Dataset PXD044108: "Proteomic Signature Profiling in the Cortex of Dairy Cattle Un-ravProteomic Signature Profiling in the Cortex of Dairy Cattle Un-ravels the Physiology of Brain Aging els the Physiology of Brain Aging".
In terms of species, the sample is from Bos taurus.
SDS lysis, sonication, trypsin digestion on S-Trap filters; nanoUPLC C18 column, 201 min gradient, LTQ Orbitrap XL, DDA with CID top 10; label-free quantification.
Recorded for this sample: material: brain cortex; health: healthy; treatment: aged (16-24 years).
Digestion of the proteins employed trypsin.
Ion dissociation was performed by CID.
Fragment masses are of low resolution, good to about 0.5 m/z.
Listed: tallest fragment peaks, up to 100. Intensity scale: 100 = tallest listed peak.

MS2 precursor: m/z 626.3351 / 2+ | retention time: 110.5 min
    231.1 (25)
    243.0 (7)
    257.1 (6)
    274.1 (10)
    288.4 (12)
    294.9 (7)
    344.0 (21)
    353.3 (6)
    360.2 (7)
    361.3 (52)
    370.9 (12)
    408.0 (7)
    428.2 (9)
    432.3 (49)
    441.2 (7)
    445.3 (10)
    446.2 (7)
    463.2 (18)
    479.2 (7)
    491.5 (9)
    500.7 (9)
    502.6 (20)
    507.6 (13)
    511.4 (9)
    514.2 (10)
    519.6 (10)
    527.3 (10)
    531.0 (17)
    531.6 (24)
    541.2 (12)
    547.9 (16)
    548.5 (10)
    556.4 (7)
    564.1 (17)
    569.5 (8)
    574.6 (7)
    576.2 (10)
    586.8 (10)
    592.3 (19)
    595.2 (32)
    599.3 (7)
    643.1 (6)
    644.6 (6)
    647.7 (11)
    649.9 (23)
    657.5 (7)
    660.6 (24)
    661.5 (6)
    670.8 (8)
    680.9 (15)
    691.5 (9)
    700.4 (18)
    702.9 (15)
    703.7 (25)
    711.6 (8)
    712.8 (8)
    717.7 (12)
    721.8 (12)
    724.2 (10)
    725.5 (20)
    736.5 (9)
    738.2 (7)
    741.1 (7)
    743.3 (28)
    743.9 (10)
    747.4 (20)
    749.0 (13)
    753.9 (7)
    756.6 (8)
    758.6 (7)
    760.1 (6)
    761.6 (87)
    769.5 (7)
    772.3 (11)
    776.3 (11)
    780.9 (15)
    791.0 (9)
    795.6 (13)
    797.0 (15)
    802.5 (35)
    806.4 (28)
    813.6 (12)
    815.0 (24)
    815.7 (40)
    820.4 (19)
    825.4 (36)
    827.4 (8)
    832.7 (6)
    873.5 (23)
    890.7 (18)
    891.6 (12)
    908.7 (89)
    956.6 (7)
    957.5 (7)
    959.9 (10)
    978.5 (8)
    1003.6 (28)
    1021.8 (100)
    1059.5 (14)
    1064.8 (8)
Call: TELFTEVASVR (secure)
Modifications: none | Calculated monoisotopic mass: 1250.6507 Da | Precursor mass error: +4.0 ppm | Explained intensity: 36% | Backbone bonds with an ion: 8 of 10 | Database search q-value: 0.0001 | Measured neutral mass: 1250.656 Da
Fragment annotation:
ion	m/z
b2	231.1
y2	274.1
y3	361.3
y4	432.3
b4	491.5
y5	531.6
b5	592.3
y6	660.6
y6+i	661.5
y7	761.6
b7-18	802.5
b7	820.4
b8-18	873.5
y8	908.7
b9	978.5
y9	1021.8